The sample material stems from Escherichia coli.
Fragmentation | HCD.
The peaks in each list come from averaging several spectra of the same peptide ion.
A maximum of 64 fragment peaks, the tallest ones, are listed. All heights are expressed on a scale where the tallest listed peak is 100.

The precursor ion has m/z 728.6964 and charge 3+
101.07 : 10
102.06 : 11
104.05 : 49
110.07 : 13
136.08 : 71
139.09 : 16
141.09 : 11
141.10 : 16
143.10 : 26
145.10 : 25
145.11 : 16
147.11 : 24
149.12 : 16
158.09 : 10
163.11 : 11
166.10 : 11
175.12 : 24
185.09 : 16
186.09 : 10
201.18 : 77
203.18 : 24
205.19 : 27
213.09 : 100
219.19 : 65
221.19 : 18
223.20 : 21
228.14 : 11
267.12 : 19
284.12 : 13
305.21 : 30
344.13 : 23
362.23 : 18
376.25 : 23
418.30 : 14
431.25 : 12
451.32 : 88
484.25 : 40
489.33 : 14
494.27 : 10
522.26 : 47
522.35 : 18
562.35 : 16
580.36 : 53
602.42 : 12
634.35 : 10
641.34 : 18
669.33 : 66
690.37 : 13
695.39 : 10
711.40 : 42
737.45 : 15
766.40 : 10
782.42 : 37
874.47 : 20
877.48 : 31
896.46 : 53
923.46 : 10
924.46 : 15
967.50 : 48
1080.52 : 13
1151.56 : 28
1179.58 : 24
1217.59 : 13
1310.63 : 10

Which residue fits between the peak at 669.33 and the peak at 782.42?
The interval measures 113.09 and matches leucine or isoleucine (L/I), residue mass 113.08.

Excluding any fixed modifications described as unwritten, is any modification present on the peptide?
Yes, the peptide has an iTRAQ 8-plex tag on the N-terminus, carbamidomethylation on C2 and an iTRAQ 8-plex tag on K13.

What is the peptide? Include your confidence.
[iTRAQ8plex]-GC[Carbamidomethyl]FLNAPDMYMEK[iTRAQ8plex]
Posterior probability: 0.99

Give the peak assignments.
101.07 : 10 [?]
102.06 : 11 [immonium E]
104.05 : 49 [immonium M]
110.07 : 13 [?]
136.08 : 71 [immonium Y]
139.09 : 16 [?]
141.09 : 11 [?]
141.10 : 16 [?]
143.10 : 26 [?]
145.10 : 25 [?]
145.11 : 16 [?]
147.11 : 24 [?]
149.12 : 16 [?]
158.09 : 10 [internal-NA-CO]
163.11 : 11 [?]
166.10 : 11 [?]
175.12 : 24 [?]
185.09 : 16 [internal-PD-CO]
186.09 : 10 [internal-NA]
201.18 : 77 [?]
203.18 : 24 [?]
205.19 : 27 [?]
213.09 : 100 [internal-PD]
219.19 : 65 [?]
221.19 : 18 [?]
223.20 : 21 [?]
228.14 : 11 [internal-LN]
267.12 : 19 [?]
284.12 : 13 [internal-APD]
305.21 : 30 [whole tag]
344.13 : 23 [internal-PDM]
362.23 : 18 [b1+]
376.25 : 23 [?]
418.30 : 14 [?]
431.25 : 12 [?]
451.32 : 88 [y1+]
484.25 : 40 [?]
489.33 : 14 [?]
494.27 : 10 [a2+]
522.26 : 47 [b2+]
522.35 : 18 [?]
562.35 : 16 [y2-H2O+]
580.36 : 53 [y2+]
602.42 : 12 [?]
634.35 : 10 [?]
641.34 : 18 [a3+]
669.33 : 66 [b3+]
690.37 : 13 [?]
695.39 : 10 [?]
711.40 : 42 [y3+]
737.45 : 15 [?]
766.40 : 10 [?]
782.42 : 37 [b4+]
874.47 : 20 [y4+]
877.48 : 31 [?]
896.46 : 53 [b5+]
923.46 : 10 [?]
924.46 : 15 [?]
967.50 : 48 [b6+]
1080.52 : 13 [?]
1151.56 : 28 [?]
1179.58 : 24 [b8+]
1217.59 : 13 [y7+]
1310.63 : 10 [b9+]

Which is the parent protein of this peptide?
Fructose-1,6-bisphosphatase 1 class 2 (glpX, P0A9C9), residues 110 to 122.

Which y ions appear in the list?
y1, y2, y3, y4 and y7.